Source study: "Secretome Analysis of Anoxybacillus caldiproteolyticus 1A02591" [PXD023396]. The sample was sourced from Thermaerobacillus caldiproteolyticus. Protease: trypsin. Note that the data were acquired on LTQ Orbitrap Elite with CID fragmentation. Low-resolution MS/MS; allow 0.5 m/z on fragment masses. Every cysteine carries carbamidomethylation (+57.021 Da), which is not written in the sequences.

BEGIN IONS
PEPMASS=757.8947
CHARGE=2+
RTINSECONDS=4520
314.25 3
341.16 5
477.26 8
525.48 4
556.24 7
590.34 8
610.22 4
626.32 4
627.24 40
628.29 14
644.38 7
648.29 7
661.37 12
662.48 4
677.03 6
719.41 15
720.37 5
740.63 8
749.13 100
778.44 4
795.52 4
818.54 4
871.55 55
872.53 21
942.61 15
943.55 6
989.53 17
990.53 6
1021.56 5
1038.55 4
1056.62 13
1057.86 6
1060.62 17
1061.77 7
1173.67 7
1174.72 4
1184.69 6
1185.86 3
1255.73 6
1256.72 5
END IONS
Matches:
- QMAQNAPIALMQAK [99%]
PTMs: none
Calculated monoisotopic mass: 1513.7745 Da
Error: +0.2 ppm
Matched intensity: 72%
Backbone bonds with an ion: 8 of 13
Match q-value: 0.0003
Protein: Enoyl-CoA hydratase/carnithine racemase (HNR31_002151, A0A7W0BYV6)
Protein's organism: Thermaerobacillus caldiproteolyticus
Observed mass: 1513.775 Da
Residues whose order the peaks leave open: Q1-M2, P7-I8, M11-K14
Peak labels: 749.13 = parent-H2O^2 | 871.55 = y8 | 627.24 = b6-NH3 | 872.53 = y8 iso1 | 942.61 = y9 | 628.29 = b6-NH3 iso1 | 1056.62 = y10 | 661.37 = y6 | 477.26 = y4 | 590.34 = y5 | 556.24 = b5-NH3 | 943.55 = y9 iso1 | 1255.73 = y12 | 1184.69 = y11 | 1021.56 = b10-NH3 | 1256.72 = y12 iso1 | 1038.55 = b10 | 662.48 = y6 iso1 | 626.32 = b6-H2O | 1185.86 = y11 iso1 | 314.25 = b3-NH3